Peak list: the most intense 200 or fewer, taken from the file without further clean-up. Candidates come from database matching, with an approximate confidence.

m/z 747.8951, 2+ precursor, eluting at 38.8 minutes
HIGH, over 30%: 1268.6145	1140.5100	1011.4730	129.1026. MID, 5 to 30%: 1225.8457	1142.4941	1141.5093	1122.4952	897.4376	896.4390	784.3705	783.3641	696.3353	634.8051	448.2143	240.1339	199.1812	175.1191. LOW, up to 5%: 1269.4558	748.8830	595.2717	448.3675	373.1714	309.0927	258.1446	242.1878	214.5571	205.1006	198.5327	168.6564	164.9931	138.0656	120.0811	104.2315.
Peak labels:
- y1, 175.1191
- y4, 448.2143
- y5, 595.2717
- y6, 696.3353
- y7, 783.3641
- y8, 896.4390
- y9, 1011.4730
- y10, 1140.5100
- y11, 1268.6145
- y11 2+, 634.8051
- y10-H2O, 1122.4952
- a2, 199.1812
- int(KE-H2O), 240.1339
- int(IK), 242.1878
- int(KE), 258.1446
- int(KED), 373.1714
- immonium F, 120.0811
- y7 M+1, 784.3705
- y8 M+1, 897.4376
- y10 M+1, 1141.5093
Top hit: LIKEDLSTFGSER - secure
Monoisotopic mass: 1493.7726 Da; Intensity explained: 72%; Bonds covered: 9 of 12; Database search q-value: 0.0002; Protein match: ABC transporter periplasmic substrate-binding protein (TPE_0248, S6A7V5); Protein positions: 347-359; Precursor neutral mass: 1493.776 Da; Order taken from the database: G10-E12

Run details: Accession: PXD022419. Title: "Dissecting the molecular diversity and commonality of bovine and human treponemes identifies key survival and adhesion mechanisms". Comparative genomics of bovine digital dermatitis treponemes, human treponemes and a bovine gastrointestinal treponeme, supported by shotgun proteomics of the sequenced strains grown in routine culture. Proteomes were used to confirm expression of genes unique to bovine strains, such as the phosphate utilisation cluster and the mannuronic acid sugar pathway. Sample conditions: organism: Treponema pedis; material: cell pellet. Cleaved with trypsin. Which instrument? Q Exactive.